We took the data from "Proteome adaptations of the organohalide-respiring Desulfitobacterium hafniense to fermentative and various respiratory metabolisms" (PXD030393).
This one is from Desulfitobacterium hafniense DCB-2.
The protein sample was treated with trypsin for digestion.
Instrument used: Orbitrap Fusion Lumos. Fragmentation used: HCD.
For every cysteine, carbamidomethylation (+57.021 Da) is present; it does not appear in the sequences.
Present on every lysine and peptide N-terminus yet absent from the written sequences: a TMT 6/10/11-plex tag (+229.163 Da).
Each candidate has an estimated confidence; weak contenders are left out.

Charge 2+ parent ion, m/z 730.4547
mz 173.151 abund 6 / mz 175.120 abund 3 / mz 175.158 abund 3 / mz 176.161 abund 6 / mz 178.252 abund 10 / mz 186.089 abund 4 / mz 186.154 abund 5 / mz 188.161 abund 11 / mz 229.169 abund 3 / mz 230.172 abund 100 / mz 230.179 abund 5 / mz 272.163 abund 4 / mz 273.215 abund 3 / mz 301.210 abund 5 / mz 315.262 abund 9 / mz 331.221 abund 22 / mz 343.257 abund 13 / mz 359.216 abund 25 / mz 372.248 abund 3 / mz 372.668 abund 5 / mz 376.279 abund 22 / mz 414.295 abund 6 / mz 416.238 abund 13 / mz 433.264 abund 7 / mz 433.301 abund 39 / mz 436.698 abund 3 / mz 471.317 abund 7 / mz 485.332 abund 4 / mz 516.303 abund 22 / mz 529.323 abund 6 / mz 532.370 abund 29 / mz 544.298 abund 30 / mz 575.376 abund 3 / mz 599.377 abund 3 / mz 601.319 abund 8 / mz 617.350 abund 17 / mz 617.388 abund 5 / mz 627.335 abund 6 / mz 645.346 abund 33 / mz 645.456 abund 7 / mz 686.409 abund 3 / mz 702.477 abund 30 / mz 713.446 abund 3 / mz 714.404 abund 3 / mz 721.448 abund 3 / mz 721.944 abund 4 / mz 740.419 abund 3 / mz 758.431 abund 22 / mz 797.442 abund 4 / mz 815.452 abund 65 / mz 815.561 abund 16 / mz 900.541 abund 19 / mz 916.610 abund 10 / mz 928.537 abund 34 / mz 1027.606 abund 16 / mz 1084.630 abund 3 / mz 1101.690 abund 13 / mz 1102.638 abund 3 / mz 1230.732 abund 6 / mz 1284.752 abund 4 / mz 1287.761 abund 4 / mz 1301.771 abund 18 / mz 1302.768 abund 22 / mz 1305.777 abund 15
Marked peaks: 230.172 (whole tag); 815.452 (b6); 433.301 (y2); 928.537 (b7); 645.346 (b4); 702.477 (y5); 544.298 (b3); 532.370 (y3); 359.216 (b1); 758.431 (b5); 516.303 (a3); 331.221 (a1); 376.279 (y1); 900.541 (a7); 617.350 (a4); 1027.606 (b8); 815.561 (y6); 416.238 (b2); 1101.690 (y9); 916.610 (y7); 645.456 (y4); 627.335 (b4-H2O); 721.944 (prec-NH3 2+); 186.089 (internal GQ); 272.163 (internal TLG); 797.442 (b6-H2O); 721.448 (prec-H2O 2+); 1084.630 (b9); 740.419 (b5-H2O)
Top candidate: EGQTLGIVGK - 0.99
Molecular formula: C59[13C]8H116N14[15N]2O19; Error: +9.4 ppm; Cleavages seen: 9 of 9; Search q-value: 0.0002; Protein match: ABC transporter related (Dhaf_2849, B8FXF3); Organism: Desulfitobacterium hafniense; Neutral mass: 1458.895 Da